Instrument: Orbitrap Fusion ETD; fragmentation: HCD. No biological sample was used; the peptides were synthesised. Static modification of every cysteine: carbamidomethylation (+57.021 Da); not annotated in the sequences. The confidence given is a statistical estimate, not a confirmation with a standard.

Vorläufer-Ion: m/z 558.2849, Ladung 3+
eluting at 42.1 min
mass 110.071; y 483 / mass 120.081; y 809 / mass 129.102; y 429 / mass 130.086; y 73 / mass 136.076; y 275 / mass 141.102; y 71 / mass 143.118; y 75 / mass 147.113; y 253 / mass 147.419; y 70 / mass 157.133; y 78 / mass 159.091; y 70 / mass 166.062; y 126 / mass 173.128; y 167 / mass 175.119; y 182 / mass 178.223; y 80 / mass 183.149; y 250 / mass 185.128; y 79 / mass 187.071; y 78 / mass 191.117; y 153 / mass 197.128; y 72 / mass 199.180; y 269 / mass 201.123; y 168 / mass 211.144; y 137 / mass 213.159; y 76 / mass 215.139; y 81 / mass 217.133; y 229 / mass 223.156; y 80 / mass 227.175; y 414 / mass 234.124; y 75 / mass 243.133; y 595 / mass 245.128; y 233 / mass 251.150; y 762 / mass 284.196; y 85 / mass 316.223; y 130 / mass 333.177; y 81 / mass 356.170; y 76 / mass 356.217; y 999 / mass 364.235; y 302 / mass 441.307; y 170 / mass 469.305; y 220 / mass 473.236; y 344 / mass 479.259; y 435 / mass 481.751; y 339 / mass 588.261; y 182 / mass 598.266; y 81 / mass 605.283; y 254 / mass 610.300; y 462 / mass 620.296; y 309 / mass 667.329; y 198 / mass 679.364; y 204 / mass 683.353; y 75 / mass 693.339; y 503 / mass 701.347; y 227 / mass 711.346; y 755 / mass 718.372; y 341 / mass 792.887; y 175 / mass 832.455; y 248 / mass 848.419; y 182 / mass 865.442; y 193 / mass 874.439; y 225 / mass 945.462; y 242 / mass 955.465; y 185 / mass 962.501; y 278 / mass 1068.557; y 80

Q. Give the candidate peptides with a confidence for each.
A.
  LHIDMTPFLKESGNA 0.99

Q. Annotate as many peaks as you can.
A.
110.071 → imm(H)
120.081 → imm(F)
187.071 → y2-NH3
217.133 → internal PF-CO
223.156 → a2
245.128 → internal PF
251.150 → b2
364.235 → b3
473.236 → y9-NH3²⁺
479.259 → b4
481.751 → y9²⁺
588.261 → y6-NH3
605.283 → y6
610.300 → b5
683.353 → a6
693.339 → b6-H2O
701.347 → y7-NH3
711.346 → b6
718.372 → y7
848.419 → y8-NH3
865.442 → y8
945.462 → y9-NH3
955.465 → b8
962.501 → y9
1068.557 → b9

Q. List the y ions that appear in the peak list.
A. y6, y7, y8 and y9.

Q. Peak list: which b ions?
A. b2, b3, b4, b5, b6, b8 and b9.

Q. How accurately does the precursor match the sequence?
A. theoretical_mz=558.2836; error=+2.3 ppm.